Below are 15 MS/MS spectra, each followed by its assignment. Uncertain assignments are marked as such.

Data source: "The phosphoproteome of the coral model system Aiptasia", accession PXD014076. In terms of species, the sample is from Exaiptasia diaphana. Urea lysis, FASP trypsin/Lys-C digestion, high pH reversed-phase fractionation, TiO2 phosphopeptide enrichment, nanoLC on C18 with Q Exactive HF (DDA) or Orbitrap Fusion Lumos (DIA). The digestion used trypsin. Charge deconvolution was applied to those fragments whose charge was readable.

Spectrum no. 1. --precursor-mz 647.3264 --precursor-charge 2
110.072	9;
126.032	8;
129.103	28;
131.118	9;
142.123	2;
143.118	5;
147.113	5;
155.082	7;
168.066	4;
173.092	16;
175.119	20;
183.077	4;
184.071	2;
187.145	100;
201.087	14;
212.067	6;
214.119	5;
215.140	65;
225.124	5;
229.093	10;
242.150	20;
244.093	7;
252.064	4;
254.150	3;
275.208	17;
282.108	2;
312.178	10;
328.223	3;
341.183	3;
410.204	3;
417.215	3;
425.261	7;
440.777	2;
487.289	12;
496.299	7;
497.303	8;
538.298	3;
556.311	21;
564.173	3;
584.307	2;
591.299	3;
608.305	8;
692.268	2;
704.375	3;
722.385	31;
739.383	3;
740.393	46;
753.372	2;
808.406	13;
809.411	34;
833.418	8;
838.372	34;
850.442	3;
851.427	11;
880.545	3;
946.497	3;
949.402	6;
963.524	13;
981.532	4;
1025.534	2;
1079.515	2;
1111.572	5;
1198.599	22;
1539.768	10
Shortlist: {"TIIQPSS(+79.97)PDKK": "95%"}
Mods: phosphorylation on S7 | Mass error: +0.4 ppm | Share of listed intensity explained: 51% | Measured neutral mass: 1292.638 Da
Assignments:
* 187.145 = a2
* 215.140 = b2
* 740.393 = y7-H3PO4
* 838.372 = y7
* 129.103 = y1-H2O
* 556.311 = y5-H3PO4
* 242.150 = IQ internal
* 275.208 = y2
* 487.289 = y4
* 949.402 = y8-NH3
* 147.113 = y1
* 981.532 = y9-H3PO4
* 341.183 = PDK internal
* 564.173 = PSS(+79.97)PD internal
* 328.223 = b3
* 692.268 = PSS(+79.97)PDK internal
* 1079.515 = y9

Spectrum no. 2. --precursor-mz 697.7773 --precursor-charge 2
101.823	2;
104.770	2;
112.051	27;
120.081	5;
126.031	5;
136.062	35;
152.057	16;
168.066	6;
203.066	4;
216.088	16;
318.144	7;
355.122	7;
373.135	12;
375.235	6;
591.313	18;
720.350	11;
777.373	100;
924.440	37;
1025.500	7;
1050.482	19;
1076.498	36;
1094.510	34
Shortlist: {"DSS(+79.97)TFGESELSR": "95%"}
Mods: phosphorylation on S3 | Mass error: +0.1 ppm | Share of listed intensity explained: 57% | Measured neutral mass: 1393.540 Da
Assignments:
* 777.373 = y7
* 924.440 = y8
* 1094.510 = y10-H3PO4
* 591.313 = y5
* 373.135 = b4-H3PO4
* 720.350 = y6
* 1025.500 = y9
* 375.235 = y3
* 120.081 = imm. F
* 203.066 = b2

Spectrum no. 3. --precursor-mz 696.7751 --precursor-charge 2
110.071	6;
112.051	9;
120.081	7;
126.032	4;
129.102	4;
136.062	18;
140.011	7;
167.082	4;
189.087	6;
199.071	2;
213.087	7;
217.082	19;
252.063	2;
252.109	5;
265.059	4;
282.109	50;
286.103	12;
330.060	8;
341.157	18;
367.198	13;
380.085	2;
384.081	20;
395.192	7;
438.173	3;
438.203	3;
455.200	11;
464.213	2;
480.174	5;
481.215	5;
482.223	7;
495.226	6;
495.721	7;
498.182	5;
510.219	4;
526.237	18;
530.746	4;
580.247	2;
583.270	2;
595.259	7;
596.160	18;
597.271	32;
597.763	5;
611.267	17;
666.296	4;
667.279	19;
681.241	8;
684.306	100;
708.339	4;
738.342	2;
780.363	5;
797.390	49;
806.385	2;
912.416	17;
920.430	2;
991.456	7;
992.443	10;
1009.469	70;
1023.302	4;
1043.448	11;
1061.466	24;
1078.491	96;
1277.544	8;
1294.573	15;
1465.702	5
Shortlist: {"(-17.03)-QTS(+79.97)TDLLTQS(+79.97)R": "85%", "(-17.03)-QT(+79.97)STDLLTQS(+79.97)R": "10%"}
These differ only in where the modification sits.
Mods: cyclisation to pyroglutamate on the N-terminus, phosphorylation on S3 and phosphorylation on S10 | Mass error: -1.0 ppm | Share of listed intensity explained: 36% | Measured neutral mass: 1391.536 Da
Assignments (best match):
* 684.306 = y5
* 282.109 = b3-H3PO4
* 797.390 = y6
* 384.081 = S(+79.97)TD internal
* 667.279 = y5-NH3
* 596.160 = b5
* 611.267 = b6-H3PO4
* 912.416 = y7
* 213.087 = b2
* 780.363 = y6-NH3
* 498.182 = b5-H3PO4
* 666.296 = y5-H2O
* 380.085 = b3

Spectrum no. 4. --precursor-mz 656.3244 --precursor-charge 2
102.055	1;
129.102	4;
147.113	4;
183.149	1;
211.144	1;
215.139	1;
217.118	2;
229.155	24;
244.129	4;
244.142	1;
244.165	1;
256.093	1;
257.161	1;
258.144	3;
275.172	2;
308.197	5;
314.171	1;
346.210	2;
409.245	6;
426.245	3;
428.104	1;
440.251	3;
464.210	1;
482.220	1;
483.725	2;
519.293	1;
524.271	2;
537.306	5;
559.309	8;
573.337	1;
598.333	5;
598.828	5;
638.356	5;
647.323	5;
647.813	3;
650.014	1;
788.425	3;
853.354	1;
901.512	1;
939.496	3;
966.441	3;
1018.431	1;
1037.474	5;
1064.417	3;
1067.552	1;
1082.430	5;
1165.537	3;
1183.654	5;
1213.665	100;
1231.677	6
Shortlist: {"RSS(+79.97)IGSAGGLAQK": "90%", "RS(+79.97)SIGSAGGLAQK": "5%"}
These differ only in where the modification sits.
Mods: phosphorylation on S3 | Mass error: -0.1 ppm | Share of listed intensity explained: 20% | Measured neutral mass: 1310.634 Da
Assignments (best match):
* 1037.474 = b11
* 647.323 = precursor-H2O++
* 129.102 = y1-H2O
* 147.113 = y1
* 426.245 = b4-H3PO4
* 647.813 = precursor-NH3++
* 1165.537 = b12
* 939.496 = b11-H3PO4
* 966.441 = b10
* 788.425 = y9
* 258.144 = y2-NH3
* 483.725 = b10++
* 346.210 = y3
* 275.172 = y2
* 901.512 = y10
* 853.354 = b9
* 257.161 = y2-H2O
* 244.142 = b2
* 573.337 = y6
* 1067.552 = b12-H3PO4

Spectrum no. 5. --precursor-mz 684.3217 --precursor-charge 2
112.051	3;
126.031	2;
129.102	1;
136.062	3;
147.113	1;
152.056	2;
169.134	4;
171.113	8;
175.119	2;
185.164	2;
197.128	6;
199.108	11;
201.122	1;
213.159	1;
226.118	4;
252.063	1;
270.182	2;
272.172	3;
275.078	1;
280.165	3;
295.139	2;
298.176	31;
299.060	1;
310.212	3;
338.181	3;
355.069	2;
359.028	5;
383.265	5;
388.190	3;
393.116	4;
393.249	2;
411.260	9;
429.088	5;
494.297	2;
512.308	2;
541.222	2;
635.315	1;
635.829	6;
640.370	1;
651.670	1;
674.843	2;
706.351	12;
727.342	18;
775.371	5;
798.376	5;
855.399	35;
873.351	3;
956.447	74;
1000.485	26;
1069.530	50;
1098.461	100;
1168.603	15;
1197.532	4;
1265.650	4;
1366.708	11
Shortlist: {"LGVPQS(+79.97)PSSYPR": "99%"}
Mods: phosphorylation on S6 | Mass error: +0.5 ppm | Share of listed intensity explained: 34% | Measured neutral mass: 1366.629 Da
Assignments:
* 1098.461 = y9
* 1000.485 = y9-H3PO4
* 706.351 = y6
* 171.113 = b2
* 775.371 = y7-H3PO4
* 1197.532 = y10
* 393.116 = PQS(+79.97) internal
* 388.190 = y7-H3PO4++
* 272.172 = y2
* 873.351 = y7
* 270.182 = b3
* 175.119 = y1
* 541.222 = y9-NH3++

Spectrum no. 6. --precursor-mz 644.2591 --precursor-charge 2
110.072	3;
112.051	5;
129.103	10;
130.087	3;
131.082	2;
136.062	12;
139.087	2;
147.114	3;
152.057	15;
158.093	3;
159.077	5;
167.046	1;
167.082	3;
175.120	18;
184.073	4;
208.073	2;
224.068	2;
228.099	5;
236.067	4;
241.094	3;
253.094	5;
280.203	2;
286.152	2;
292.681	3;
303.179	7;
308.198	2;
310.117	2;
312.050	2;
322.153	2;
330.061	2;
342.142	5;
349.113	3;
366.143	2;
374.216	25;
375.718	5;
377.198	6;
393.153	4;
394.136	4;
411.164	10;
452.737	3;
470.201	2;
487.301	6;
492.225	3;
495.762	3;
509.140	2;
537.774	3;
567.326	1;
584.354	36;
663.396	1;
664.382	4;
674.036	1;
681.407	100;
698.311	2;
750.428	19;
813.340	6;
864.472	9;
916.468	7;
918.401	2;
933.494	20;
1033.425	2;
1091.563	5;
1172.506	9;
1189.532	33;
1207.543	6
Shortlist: {"TGS(+79.97)NS(+79.97)PPIAQR": "95%"}
Mods: phosphorylation on S3 and phosphorylation on S5 | Mass error: -1.6 ppm | Share of listed intensity explained: 53% | Measured neutral mass: 1286.504 Da
Assignments:
* 681.407 = y6
* 584.354 = y5
* 374.216 = y3
* 750.428 = y7-H3PO4
* 175.120 = y1
* 864.472 = y8-H3PO4
* 303.179 = y2
* 487.301 = y4
* 375.718 = y7-H3PO4++
* 159.077 = b2
* 228.099 = b3-H3PO4
* 342.142 = b4-H3PO4
* 664.382 = y6-NH3
* 158.093 = y1-NH3
* 292.681 = y5++
* 131.082 = a2
* 509.140 = b5-H3PO4
* 308.198 = PPI internal
* 286.152 = y2-NH3
* 567.326 = y5-NH3

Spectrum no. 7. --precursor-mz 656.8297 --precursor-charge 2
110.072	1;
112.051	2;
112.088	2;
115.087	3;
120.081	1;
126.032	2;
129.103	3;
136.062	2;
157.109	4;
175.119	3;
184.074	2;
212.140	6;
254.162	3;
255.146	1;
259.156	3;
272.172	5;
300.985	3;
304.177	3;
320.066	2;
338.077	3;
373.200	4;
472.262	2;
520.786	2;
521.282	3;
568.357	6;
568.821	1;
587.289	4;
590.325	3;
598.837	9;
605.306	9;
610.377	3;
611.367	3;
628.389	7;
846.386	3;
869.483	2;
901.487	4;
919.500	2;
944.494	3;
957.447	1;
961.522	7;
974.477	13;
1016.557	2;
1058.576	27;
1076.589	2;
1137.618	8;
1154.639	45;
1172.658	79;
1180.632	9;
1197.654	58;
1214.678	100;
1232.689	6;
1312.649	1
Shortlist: {"RFS(+79.97)VDLSRPR": "85%", "RFSVDLS(+79.97)RPR": "5%"}
These differ only in where the modification sits.
Mods: phosphorylation on S3 | Mass error: -0.0 ppm | Share of listed intensity explained: 15% | Measured neutral mass: 1311.645 Da
Assignments (best match):
* 1058.576 = y9-H3PO4
* 628.389 = y5
* 272.172 = y2
* 587.289 = b5-H3PO4
* 373.200 = b3-H3PO4
* 157.109 = y1-H2O
* 175.119 = y1
* 304.177 = b2
* 254.162 = y2-H2O
* 610.377 = y5-H2O
* 611.367 = y5-NH3
* 520.786 = b9-H3PO4++
* 112.088 = imm. R-NH3
* 472.262 = b4-H3PO4
* 1312.649 = precursor
* 120.081 = imm. F
* 255.146 = y2-NH3

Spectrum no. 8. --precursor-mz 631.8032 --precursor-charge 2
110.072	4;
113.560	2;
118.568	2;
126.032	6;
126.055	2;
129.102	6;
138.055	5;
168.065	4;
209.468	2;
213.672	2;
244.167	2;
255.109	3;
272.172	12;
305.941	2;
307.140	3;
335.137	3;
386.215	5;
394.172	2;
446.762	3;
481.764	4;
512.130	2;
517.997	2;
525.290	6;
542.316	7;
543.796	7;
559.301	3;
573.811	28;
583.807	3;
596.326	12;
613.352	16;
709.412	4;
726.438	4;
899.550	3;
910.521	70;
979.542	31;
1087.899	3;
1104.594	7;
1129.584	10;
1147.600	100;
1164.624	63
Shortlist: {"QGS(+79.97)PSLAGGRPR": "98%"}
Mods: phosphorylation on S3 | Mass error: -0.8 ppm | Share of listed intensity explained: 37% | Measured neutral mass: 1261.592 Da
Assignments:
* 910.521 = y9
* 979.542 = y10-H3PO4
* 613.352 = y6
* 596.326 = y6-NH3
* 272.172 = y2
* 542.316 = y5
* 525.290 = y5-NH3
* 726.438 = y7
* 709.412 = y7-NH3
* 446.762 = y9-H2O++
* 255.109 = b3-H3PO4

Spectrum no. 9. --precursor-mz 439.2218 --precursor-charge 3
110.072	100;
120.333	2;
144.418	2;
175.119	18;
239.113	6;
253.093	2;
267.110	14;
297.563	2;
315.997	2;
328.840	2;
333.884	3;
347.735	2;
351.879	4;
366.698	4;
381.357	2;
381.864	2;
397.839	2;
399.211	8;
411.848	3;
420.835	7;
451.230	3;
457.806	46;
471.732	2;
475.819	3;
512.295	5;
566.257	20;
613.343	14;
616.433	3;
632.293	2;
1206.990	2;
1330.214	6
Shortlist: {"HEIADHTISHR": "99%"}
Mods: none | Mass error: +0.5 ppm | Share of listed intensity explained: 65% | Measured neutral mass: 1314.644 Da
Assignments:
* 110.072 = imm. H
* 566.257 = b5
* 175.119 = y1
* 613.343 = y5
* 267.110 = b2
* 399.211 = y3
* 239.113 = a2
* 512.295 = y4
* 366.698 = y6-H2O++
* 451.230 = b4
* 253.093 = DH internal

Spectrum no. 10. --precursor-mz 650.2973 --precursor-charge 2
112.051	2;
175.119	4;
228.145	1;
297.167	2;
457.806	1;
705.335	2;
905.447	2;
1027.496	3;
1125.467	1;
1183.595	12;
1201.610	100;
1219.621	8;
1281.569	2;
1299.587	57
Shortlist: {"RAS(+79.97)TVGINMDR": "90%"}
Mods: phosphorylation on S3 | Mass error: -0.1 ppm | Share of listed intensity explained: 36% | Measured neutral mass: 1298.580 Da
Assignments:
* 1299.587 = precursor
* 175.119 = y1
* 1027.496 = b10-H3PO4
* 905.447 = y8
* 297.167 = b3-H3PO4
* 705.335 = y6
* 228.145 = b2
* 1125.467 = b10

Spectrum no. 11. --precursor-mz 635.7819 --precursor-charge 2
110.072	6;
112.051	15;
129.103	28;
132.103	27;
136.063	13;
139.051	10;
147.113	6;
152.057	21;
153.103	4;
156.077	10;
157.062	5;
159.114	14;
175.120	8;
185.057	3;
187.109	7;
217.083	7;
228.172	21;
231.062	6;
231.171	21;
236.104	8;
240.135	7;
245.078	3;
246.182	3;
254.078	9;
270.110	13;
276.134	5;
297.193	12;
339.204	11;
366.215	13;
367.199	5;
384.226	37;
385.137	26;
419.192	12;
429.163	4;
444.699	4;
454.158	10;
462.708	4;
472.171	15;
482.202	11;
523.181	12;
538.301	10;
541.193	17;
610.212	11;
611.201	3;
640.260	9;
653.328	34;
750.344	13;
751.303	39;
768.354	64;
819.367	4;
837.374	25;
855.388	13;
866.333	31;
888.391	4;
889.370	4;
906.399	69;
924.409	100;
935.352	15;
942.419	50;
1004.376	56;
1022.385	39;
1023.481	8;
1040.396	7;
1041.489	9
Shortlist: {"KVSS(+79.97)PGDDSSVL": "55%", "KVS(+79.97)SPGDDSSVL": "40%"}
These differ only in where the modification sits.
Measured neutral mass: 1269.549 Da
Assignments (best match):
* 768.354 = b8-H3PO4
* 942.419 = b10-H3PO4
* 751.303 = b7
* 1022.385 = b10-H2O
* 384.226 = b4-H3PO4
* 653.328 = b7-H3PO4
* 866.333 = b8
* 132.103 = y1
* 385.137 = PGDD internal
* 231.171 = y2
* 228.172 = b2
* 935.352 = b9-H2O
* 472.171 = PGDDS internal
* 159.114 = VS-CO internal
* 270.110 = PGD internal
* 855.388 = b9-H3PO4
* 297.193 = b3-H2O
* 482.202 = b4
* 538.301 = b6-H3PO4
* 1041.489 = b11-H3PO4
* 187.109 = VS internal
* 1040.396 = b10
* 231.062 = DD internal

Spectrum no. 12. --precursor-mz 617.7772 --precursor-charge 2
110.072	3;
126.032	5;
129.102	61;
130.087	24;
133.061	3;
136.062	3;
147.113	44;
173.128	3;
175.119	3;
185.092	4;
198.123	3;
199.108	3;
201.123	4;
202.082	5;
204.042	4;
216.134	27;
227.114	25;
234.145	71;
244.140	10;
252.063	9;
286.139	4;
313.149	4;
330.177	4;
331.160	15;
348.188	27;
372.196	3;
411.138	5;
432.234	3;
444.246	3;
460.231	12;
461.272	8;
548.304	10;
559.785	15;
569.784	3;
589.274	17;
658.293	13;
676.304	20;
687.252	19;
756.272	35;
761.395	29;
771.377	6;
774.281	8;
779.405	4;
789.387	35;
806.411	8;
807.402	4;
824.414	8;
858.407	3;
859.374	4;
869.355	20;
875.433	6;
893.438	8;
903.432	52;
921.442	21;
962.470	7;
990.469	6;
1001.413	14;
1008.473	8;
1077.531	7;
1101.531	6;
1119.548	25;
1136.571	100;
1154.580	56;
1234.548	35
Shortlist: {"SRS(+79.97)FESLNSK": "99%"}
Mods: phosphorylation on S3 | Mass error: +0.6 ppm | Share of listed intensity explained: 63% | Measured neutral mass: 1233.540 Da
Assignments:
* 234.145 = y2
* 129.102 = y1-H2O
* 903.432 = b8-H3PO4
* 147.113 = y1
* 1234.548 = precursor
* 789.387 = b7-H3PO4
* 756.272 = b6-H2O
* 216.134 = y2-H2O
* 348.188 = y3
* 227.114 = b2-NH3
* 130.087 = y1-NH3
* 869.355 = b7-H2O
* 676.304 = b6-H3PO4
* 687.252 = b5
* 589.274 = b5-H3PO4
* 331.160 = y3-NH3
* 1001.413 = b8
* 460.231 = b4-H3PO4
* 548.304 = y5
* 244.140 = b2
* 461.272 = y4
* 893.438 = y8-H3PO4
* 774.281 = b6
* 806.411 = y7-H2O
* 824.414 = y7
* 990.469 = b9-H3PO4
* 202.082 = NS internal
* 411.138 = b3
* 201.123 = SL internal
* 330.177 = y3-H2O
* 173.128 = SL-CO internal
* 444.246 = y4-NH3

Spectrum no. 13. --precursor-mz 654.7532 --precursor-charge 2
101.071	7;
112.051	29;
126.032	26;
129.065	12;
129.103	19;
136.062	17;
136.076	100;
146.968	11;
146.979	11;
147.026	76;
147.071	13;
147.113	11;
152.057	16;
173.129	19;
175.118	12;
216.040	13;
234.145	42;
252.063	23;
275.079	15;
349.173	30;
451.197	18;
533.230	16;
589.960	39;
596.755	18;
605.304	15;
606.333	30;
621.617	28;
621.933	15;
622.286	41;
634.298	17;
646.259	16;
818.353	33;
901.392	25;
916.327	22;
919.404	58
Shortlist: {"GAYTS(+79.97)DGEVDSK": "99%"}
Mods: phosphorylation on S5 | Mass error: -0.0 ppm | Share of listed intensity explained: 39% | Measured neutral mass: 1307.492 Da
Assignments:
* 136.076 = imm. Y
* 919.404 = y9-H3PO4
* 234.145 = y2
* 818.353 = y8-H3PO4
* 349.173 = y3
* 916.327 = y8
* 129.103 = y1-H2O
* 634.298 = y6
* 129.065 = b2
* 147.113 = y1
* 101.071 = a2

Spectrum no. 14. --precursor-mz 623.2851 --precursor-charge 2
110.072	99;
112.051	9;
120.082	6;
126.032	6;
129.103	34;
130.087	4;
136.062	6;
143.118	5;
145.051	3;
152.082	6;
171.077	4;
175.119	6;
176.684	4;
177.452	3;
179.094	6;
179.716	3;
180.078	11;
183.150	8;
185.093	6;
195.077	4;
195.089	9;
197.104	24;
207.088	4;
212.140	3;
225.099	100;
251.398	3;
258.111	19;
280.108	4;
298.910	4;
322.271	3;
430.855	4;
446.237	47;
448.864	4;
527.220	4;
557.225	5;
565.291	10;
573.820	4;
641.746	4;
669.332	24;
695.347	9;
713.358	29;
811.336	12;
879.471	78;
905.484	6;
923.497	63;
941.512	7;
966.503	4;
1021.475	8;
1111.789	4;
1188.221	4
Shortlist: {"HSPIPTS(+79.97)PSSR": "85%", "none of these": "15%"}
Mods: phosphorylation on S7 | Mass error: +0.5 ppm | Share of listed intensity explained: 55% | Measured neutral mass: 1244.556 Da
Assignments:
* 225.099 = b2
* 110.072 = imm. H
* 923.497 = y9-H3PO4
* 446.237 = y4
* 713.358 = y7-H3PO4
* 197.104 = a2
* 811.336 = y7
* 1021.475 = y9
* 175.119 = y1
* 185.093 = SP internal
* 207.088 = b2-H2O
* 527.220 = b10-H2O++

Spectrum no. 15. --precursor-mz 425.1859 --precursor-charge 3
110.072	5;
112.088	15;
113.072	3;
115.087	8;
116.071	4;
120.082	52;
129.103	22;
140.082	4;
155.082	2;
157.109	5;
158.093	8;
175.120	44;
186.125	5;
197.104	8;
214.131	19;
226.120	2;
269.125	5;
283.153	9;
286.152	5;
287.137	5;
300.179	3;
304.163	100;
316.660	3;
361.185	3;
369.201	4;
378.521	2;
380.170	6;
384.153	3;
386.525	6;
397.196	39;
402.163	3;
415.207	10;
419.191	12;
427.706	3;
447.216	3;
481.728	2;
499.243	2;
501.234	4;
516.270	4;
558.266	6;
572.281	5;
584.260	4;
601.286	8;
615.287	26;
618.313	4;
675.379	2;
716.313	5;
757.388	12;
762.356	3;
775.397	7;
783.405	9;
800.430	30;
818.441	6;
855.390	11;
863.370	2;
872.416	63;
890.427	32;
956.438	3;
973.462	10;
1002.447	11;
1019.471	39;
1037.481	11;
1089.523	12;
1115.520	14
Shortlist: {"RGS(+79.97)NFGRDER": "99%"}
Mods: phosphorylation on S3 | Mass error: -0.2 ppm | Share of listed intensity explained: 63% | Measured neutral mass: 1272.536 Da
Assignments:
* 304.163 = y2
* 872.416 = b8-H3PO4
* 120.082 = imm. F
* 175.120 = y1
* 397.196 = b4-H3PO4
* 1019.471 = y9-H3PO4
* 615.287 = y5-NH3
* 214.131 = b2
* 112.088 = imm. R-NH3
* 757.388 = b7-H3PO4
* 419.191 = y3
* 283.153 = b3-H3PO4
* 158.093 = y1-NH3
* 601.286 = b6-H3PO4
* 197.104 = b2-NH3
* 558.266 = y4-NH3
* 286.152 = y2-H2O
* 287.137 = y2-NH3
* 157.109 = y1-H2O
* 501.234 = b9-H3PO4++
* 316.660 = y5++
* 447.216 = y7++
* 762.356 = y6-NH3
* 402.163 = y3-NH3
* 481.728 = y8-H3PO4++